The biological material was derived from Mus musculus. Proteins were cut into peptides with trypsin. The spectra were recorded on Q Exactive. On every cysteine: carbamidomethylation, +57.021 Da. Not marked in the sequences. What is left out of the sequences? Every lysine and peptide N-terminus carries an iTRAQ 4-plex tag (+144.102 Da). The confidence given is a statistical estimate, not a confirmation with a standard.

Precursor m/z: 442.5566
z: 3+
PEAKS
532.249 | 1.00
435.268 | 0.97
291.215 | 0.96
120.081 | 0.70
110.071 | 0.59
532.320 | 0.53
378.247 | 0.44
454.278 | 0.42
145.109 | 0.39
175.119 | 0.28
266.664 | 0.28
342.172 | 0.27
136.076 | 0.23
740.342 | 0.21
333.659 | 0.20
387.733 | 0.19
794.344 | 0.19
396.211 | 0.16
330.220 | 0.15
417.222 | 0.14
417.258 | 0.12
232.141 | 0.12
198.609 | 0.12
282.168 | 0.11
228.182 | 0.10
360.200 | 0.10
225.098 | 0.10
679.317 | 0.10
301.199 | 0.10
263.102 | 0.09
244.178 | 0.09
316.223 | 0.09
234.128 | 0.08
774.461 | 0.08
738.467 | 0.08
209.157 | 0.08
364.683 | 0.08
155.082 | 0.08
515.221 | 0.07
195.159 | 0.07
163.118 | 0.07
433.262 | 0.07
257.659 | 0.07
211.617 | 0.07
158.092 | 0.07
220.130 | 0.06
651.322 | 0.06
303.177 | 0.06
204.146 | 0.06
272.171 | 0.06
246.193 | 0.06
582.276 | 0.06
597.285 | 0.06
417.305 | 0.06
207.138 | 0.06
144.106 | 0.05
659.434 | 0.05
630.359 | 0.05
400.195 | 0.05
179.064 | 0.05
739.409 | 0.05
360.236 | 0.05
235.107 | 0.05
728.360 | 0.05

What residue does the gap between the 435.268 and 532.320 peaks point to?
Between the peaks lies a gap of 97.052, matching proline (P), for which the residue mass is 97.053.

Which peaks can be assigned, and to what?
291.215 -> y1; 378.247 -> y2; 435.268 -> y3; 532.320 -> y4; 266.664 -> y4 2+; 232.141 -> b1; 360.200 -> b2; 417.222 -> b3; 532.249 -> b4; 679.317 -> b5; 794.344 -> b6; 360.236 -> y2-H2O; 417.258 -> y3-H2O; 257.659 -> y4-H2O 2+; 400.195 -> b3-NH3; 515.221 -> b4-NH3; 204.146 -> a1; 651.322 -> a5; 155.082 -> int(PG); 235.107 -> int(DF-CO); 263.102 -> int(DF); 120.081 -> F immonium; 145.109 -> cleaved tag

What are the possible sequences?
SQGDFDPGSK 99%